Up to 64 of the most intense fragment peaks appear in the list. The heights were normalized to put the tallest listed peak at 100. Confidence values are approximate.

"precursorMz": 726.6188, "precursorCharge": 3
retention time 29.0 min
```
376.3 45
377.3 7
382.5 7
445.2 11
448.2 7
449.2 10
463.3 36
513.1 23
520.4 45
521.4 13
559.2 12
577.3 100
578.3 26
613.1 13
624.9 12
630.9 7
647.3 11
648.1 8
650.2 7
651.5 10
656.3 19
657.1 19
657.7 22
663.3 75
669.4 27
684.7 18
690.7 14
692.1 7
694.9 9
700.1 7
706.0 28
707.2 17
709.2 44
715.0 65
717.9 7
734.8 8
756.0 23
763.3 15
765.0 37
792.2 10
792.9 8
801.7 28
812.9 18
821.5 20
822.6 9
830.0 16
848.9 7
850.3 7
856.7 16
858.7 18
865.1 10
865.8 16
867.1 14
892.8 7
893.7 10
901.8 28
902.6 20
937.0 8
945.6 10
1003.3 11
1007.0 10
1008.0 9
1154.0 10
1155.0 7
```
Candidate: [+42.0106]-MDC[+57.0215]SNGC[+57.0215]SAEC[+57.0215]TGEGGSK[+229.1629]
Chance of being right: 0.99
Not ruled out: none
PTMs: acetylation on the N-terminus, carbamidomethylation on C3, carbamidomethylation on C7, carbamidomethylation on C11 and a TMT 6/10/11-plex tag on K18 | Chemical formula: C78[13C]4H133N24[15N]O36S4 | Theoretical neutral mass: 2176.8332 Da | Matched intensity: 39% | Bond coverage: 11 of 17 | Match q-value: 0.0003 | Protein match: Isoform 4 of Branched-chain-amino-acid aminotransferase, cytosolic (BCAT1, P54687-4) | Protein positions: 1-18 | Taxon: Homo sapiens | Measured neutral mass: 2176.835 Da | Order not shown by the fragments: M1-D2, S4-N5, G6-C7, A9-C11, G13-E14
Matched peaks:
```
376.3 45 = y1
377.3 7 = y1 M+1
382.5 7 = ?
445.2 11 = ?
448.2 7 = ?
449.2 10 = b3
463.3 36 = y2
513.1 23 = ?
520.4 45 = y3
521.4 13 = y3 M+1
559.2 12 = ?
577.3 100 = y4
578.3 26 = y4 M+1
613.1 13 = y10++
624.9 12 = ?
630.9 7 = ?
647.3 11 = ?
648.1 8 = ?
650.2 7 = b5
651.5 10 = ?
656.3 19 = y11++
657.1 19 = ?
657.7 22 = b11++
663.3 75 = ?
669.4 27 = ?
684.7 18 = ?
690.7 14 = ?
692.1 7 = ?
694.9 9 = ?
700.1 7 = ?
706.0 28 = ?
707.2 17 = ?
709.2 44 = ?
715.0 65 = ?
717.9 7 = ?
734.8 8 = ?
756.0 23 = ?
763.3 15 = y6
765.0 37 = y13++
792.2 10 = b14-H2O++
792.9 8 = ?
801.7 28 = ?
812.9 18 = ?
821.5 20 = ?
822.6 9 = ?
830.0 16 = b15++
848.9 7 = ?
850.3 7 = ?
856.7 16 = ?
858.7 18 = ?
865.1 10 = ?
865.8 16 = ?
867.1 14 = ?
892.8 7 = b17-H2O++
893.7 10 = ?
901.8 28 = b17++
902.6 20 = ?
937.0 8 = ?
945.6 10 = y16++
1003.3 11 = ?
1007.0 10 = ?
1008.0 9 = ?
1154.0 10 = ?
1155.0 7 = ?
```

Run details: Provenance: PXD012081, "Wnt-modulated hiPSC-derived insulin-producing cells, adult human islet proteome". The sample derives from Homo sapiens. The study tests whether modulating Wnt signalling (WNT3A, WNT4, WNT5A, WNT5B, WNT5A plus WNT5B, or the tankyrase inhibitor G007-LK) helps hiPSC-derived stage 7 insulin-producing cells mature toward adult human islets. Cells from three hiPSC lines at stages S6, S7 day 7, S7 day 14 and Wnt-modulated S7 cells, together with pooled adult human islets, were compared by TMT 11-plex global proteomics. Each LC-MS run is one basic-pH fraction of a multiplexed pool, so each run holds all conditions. Cells and islets lysed, FASP digestion, TMT 11-plex labelling, offline basic pH reversed-phase fractionation into 12 fractions; nanoLC (Accucore C18, 2.5 h gradient) on Orbitrap Fusion with multi-notch SPS-MS3 quantification. Conditions of this sample: run type: fraction series; material: hiPSC-derived pancreatic endocrine cells and adult pancreatic islets (mixed in TMT pool); extract: basic pH reversed-phase peptide fraction. The enzyme used for digestion was trypsin. Which instrument and fragmentation? Orbitrap Fusion and CID. Fragment tolerance: 0.5 m/z.